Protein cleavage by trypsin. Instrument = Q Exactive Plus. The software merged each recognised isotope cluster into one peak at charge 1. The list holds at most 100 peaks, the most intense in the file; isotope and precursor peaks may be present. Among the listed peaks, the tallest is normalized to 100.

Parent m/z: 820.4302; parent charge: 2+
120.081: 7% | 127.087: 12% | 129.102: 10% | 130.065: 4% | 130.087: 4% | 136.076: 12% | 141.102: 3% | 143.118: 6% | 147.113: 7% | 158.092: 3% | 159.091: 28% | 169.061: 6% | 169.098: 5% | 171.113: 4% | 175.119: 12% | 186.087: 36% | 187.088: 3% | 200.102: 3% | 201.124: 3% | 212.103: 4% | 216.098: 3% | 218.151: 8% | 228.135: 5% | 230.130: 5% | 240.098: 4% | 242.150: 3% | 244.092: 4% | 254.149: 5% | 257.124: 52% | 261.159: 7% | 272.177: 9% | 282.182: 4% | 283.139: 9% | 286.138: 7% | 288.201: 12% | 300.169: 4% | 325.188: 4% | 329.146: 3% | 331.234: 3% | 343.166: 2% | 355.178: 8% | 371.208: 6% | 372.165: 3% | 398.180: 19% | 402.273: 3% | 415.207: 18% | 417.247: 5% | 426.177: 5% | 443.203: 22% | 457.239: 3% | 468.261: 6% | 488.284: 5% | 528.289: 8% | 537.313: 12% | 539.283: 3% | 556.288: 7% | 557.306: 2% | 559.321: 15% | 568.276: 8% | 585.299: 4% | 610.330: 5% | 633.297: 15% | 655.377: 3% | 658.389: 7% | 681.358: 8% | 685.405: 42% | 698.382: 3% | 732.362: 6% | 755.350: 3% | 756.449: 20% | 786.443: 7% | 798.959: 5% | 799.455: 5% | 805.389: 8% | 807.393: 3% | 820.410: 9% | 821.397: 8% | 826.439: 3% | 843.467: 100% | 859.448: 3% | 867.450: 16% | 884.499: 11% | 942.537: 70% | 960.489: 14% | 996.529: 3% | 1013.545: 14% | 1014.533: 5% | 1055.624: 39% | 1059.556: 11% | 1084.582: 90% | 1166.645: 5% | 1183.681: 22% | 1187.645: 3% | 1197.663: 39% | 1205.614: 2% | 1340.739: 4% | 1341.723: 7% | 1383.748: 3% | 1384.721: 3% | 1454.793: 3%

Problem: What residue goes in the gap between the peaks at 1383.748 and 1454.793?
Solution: Observed difference: 71.045. Matching residue: alanine (A). Residue mass: 71.037.

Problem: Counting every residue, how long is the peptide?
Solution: Its length is 15 residues.

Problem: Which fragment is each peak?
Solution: y1 +K at 147.113, y2 +A at 218.151, y3 +L at 331.234, y4 +A at 402.273, y6 +PW at 685.405, y7 +A at 756.449, y8 +Q at 884.499, y9 +E at 1013.545, y10 +A at 1084.582, y11 +I at 1197.663, y12 +W at 1383.748, y13 +A at 1454.793, b2 +AN at 186.087, b3 +A at 257.124, b4 +W at 443.203, b5 +I at 556.288, y1-H2O at 129.102, y1-NH3 at 130.087, y2-NH3 at 201.124, y9-NH3 at 996.529, b2-NH3 at 169.061, b3-NH3 at 240.098, b4-NH3 at 426.177, a2 at 158.092, a4 at 415.207, int. AEQ at 329.146, int. APW at 355.178, int. AWI at 371.208, int. NAW at 372.165, int. PWAL at 468.261, imm. W at 159.091

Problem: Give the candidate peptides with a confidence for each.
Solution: ANAWIAEQAPWALAK 99%

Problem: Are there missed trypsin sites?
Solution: No missed cleavages.

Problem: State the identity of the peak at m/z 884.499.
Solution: Identity of m/z 884.499: y8 - the last 8 residues (QAPWALAK), charge 1+.

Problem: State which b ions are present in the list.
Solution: b2, b3, b4 and b5.